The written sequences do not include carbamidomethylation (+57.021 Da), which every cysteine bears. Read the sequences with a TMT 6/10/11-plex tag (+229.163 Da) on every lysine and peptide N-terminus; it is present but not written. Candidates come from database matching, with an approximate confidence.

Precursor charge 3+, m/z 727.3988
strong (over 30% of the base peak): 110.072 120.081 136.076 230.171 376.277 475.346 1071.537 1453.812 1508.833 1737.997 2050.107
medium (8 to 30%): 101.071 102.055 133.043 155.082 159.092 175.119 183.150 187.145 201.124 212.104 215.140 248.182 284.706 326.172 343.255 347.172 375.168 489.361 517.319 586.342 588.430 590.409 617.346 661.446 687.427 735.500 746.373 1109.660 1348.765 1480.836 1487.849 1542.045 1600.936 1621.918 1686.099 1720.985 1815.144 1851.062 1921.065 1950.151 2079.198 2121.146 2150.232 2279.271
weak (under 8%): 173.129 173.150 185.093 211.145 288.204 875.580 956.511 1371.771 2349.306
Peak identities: y1 +K at 376.277 | y2 +V at 475.346 | y3 +I at 588.430 | y4 +F at 735.500 | y8 at 1109.660 | b1 +L at 343.255 | b3 +NE at 586.342 | b4 +C at 746.373 | b6 +PL at 956.511 | b7 +D at 1071.537 | internal-PGG at 212.104 | internal-PLD at 326.172 | internal-PGGY at 375.168 | imm(E) at 102.055 | imm(F) at 120.081 | imm(C(cam)) at 133.043 | imm(Y) at 136.076 | whole tag at 230.171
Candidate sequences:
1. LNECPLDPGGYFIVK, 99%
Modified residues: only the fixed ones
Formula: C95[13C]8H160N20[15N]2O27S
Precursor error: -0.3 ppm
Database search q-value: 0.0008
Organism: Homo sapiens

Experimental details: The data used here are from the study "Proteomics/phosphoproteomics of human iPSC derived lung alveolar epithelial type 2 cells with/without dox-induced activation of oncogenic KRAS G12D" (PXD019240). The sample material stems from Homo sapiens. Experimental condition: strain: iPSC line with NKX2-1 GFP and SFTPC tdTomato reporters; material: iPSC-derived alveolar epithelial type 2 cells; genotype: doxycycline-inducible KRAS G12D in AAVS1; extract: whole proteome; tmt mix: doxycycline vs vehicle. The sample was digested using trypsin. Spectra were acquired on Q Exactive HF-X. Peaks come from MaxQuant's processed lists, in which most multiply charged fragments are given as 1+.